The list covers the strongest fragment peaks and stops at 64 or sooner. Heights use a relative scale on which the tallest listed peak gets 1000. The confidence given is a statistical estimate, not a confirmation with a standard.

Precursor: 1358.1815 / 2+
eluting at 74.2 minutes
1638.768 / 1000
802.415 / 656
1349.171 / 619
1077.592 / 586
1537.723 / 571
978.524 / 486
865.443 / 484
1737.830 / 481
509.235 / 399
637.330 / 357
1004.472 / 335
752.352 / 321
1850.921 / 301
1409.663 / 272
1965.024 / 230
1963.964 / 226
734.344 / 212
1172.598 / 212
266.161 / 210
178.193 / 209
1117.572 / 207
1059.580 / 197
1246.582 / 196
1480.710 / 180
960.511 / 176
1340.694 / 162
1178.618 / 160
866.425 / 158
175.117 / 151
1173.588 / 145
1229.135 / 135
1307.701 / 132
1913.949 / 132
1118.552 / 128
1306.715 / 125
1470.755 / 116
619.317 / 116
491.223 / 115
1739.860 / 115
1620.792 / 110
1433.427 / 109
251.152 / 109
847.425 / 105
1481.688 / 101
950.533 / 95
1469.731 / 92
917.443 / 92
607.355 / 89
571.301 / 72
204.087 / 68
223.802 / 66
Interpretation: EEIHKDLLVTGAYEISDQSGGAGGLR [very high, 99%]
PTMs: none; Chemical formula: C116H187N33O42; Error: -1.0 ppm; Share of listed intensity explained: 75%; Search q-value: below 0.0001; Protein's organism: Homo sapiens
Interpreted peaks:
175.117,y1
251.152,internal-IH
266.161,internal-HK
491.223,b4-H2O
509.235,b4
619.317,b5-H2O
637.330,b5
734.344,b6-H2O
752.352,b6
802.415,y9
847.425,b7-H2O
865.443,b7
917.443,y10
950.533,a8
960.511,b8-H2O
978.524,b8
1004.472,y11
1059.580,b9-H2O
1077.592,b9
1172.598,y23²⁺
1229.135,y24²⁺
1349.171,parent-H2O²⁺
1409.663,y14
1480.710,y15
1537.723,y16
1638.768,y17
1737.830,y18
1850.921,y19
1913.949,b17

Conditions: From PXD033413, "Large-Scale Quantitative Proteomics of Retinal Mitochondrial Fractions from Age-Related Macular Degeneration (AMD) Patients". Source organism: Homo sapiens. Sample details: material: retinal pigment epithelium, organelle-enriched fraction; clinical group: early AMD (Minnesota Grading System stage 2). Protease for the digest: trypsin. The experiment used Orbitrap Fusion Lumos as its mass spectrometer.